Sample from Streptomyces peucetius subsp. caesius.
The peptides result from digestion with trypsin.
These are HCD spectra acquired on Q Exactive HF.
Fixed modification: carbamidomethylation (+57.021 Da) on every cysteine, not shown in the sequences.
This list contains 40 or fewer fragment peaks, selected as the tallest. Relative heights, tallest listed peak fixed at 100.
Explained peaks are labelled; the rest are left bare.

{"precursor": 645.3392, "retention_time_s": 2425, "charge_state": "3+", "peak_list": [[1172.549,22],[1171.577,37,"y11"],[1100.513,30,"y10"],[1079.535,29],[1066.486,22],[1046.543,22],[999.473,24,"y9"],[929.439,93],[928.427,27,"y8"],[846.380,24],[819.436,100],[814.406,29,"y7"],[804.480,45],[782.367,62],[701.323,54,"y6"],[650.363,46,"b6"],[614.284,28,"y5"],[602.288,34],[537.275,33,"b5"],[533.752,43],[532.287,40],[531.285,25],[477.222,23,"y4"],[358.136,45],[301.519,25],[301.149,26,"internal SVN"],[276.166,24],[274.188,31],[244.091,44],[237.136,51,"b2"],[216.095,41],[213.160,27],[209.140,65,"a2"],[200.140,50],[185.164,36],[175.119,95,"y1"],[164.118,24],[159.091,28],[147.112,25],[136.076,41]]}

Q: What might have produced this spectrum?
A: {"HVSVNLLATANLSHCAAR": "high"}

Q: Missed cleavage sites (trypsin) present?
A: Missed cleavages: none.